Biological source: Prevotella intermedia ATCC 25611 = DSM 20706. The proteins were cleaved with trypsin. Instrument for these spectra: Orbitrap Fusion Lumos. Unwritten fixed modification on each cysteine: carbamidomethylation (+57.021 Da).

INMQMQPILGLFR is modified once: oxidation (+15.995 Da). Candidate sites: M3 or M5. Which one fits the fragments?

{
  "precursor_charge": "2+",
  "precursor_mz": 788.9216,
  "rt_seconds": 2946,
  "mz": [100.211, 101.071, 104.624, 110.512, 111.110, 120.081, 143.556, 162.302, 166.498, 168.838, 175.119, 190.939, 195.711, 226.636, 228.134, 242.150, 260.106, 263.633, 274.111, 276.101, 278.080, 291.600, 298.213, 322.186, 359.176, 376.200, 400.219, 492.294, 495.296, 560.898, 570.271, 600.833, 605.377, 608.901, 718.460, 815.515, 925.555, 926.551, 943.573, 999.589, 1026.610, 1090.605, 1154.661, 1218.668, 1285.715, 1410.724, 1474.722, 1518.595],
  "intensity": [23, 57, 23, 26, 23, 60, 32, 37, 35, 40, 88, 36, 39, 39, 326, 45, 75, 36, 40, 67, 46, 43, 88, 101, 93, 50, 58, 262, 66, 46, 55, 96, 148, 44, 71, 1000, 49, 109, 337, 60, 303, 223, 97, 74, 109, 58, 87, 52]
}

Take b3 at 359.176, y9 at 1090.605 and y10 at 1218.668: this evidence fits M5 and not M3. The site is M5, and the peptide is written INMQM(+15.99)QPILGLFR.

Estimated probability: 0.99
Annotation: 101.071 is imm Q, 120.081 is imm F, 175.119 is y1, 228.134 is b2, 260.106 is internal-MQ, 276.101 is internal-QM(+15.99), 322.186 is y2, 359.176 is b3, 492.294 is y4, 570.271 is b5-CH4SO, 605.377 is y5, 718.460 is y6, 815.515 is y7, 926.551 is y8-NH3, 943.573 is y8, 1026.610 is y9-CH4SO, 1090.605 is y9, 1154.661 is y10-CH4SO, 1218.668 is y10, 1285.715 is y11-CH4SO